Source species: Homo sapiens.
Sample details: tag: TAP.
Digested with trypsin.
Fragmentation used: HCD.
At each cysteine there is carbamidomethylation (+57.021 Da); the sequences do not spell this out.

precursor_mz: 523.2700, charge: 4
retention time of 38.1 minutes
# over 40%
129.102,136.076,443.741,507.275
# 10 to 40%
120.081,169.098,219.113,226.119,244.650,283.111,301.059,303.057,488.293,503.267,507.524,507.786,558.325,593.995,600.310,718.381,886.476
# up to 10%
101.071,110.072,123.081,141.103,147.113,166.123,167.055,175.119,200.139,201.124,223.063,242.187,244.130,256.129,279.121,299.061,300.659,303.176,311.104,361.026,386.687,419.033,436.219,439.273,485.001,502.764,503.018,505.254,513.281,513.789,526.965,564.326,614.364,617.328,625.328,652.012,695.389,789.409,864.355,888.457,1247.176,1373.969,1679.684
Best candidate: M[Oxidation]YFDKYVLKPATEGKQR [very likely]
Formula: C95H148N24O27S | Precursor error: -7.5 ppm | Bond coverage: 12 of 16 | From protein: ATPase family AAA domain-containing protein 3A (ATAD3A, Q9NVI7) | Protein positions: 487-503 | Neutral mass: 2089.051 Da | Order not shown by the fragments: M1-Y2, F3-K5, G14-K15
Fragment annotation: y8^2+ (443.741); imm(Y) (136.076); precursor-CH4SO^4+ (507.275); y5-NH3 (600.310); y8 (886.476); y4^2+ (244.650); y9^2+ (507.786); precursor-CH4SO^4+ iso1 (507.524); imm(F) (120.081); y4 (488.293); a2 (283.111); y15^3+ (593.995); y6 (718.381); PA internal (169.098); PA-CO internal (141.103); y10^2+ (564.326); imm(Q) (101.071); y12^2+ (695.389); y1 (175.119); DK internal (244.130); y7 (789.409); y2 (303.176); b2 (311.104); y5-NH3^2+ (300.659); b6 (864.355); LK internal (242.187); y5 (617.328)